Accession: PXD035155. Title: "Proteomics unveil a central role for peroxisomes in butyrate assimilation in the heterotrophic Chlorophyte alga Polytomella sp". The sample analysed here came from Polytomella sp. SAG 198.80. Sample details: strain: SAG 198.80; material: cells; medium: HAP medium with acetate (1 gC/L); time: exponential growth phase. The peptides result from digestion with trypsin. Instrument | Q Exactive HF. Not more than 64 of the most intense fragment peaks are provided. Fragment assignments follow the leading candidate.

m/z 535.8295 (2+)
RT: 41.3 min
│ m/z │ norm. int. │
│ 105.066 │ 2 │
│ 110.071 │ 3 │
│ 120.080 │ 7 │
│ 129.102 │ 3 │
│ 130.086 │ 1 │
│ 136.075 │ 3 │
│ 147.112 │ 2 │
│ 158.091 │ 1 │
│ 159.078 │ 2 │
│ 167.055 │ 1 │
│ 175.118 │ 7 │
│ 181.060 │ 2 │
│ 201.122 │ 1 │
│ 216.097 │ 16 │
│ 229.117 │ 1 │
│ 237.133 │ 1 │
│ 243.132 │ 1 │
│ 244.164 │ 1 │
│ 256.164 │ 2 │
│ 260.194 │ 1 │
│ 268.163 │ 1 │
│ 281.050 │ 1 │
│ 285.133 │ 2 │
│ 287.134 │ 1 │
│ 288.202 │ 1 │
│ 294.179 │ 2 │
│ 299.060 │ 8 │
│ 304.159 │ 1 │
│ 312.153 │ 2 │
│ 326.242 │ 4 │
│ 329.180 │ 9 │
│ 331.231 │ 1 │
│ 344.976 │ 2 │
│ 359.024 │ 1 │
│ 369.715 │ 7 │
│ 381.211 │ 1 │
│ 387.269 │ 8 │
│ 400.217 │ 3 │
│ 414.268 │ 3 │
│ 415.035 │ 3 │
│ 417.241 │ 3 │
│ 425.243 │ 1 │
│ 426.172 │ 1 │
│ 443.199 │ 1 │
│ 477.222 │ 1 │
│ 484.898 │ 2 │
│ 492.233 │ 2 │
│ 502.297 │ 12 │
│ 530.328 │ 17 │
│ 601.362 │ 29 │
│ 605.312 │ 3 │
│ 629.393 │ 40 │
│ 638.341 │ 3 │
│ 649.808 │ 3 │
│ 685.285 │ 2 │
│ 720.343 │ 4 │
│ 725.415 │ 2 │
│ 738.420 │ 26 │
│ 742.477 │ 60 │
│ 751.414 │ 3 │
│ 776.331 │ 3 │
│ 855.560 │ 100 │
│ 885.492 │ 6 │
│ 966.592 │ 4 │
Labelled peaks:
175.118,y1
304.159,y2
417.241,y3
530.328,y4
629.393,y5
742.477,y6
855.560,y7
216.097,b2
329.180,b3
158.091,y1-NH3
287.134,y2-NH3
400.217,y3-NH3
966.592,y8-NH3
312.153,b3-NH3
243.132,int(LE)
326.242,int(LLV)
Rank 1: SQLLVLLER
Probability: 0.99
Mods: none; Theoretical neutral mass: 1069.6495 Da; Mass error: -4.8 ppm; Intensity explained: 60%; Cleavages seen: 7 of 8; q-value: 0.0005; Precursor neutral mass: 1069.644 Da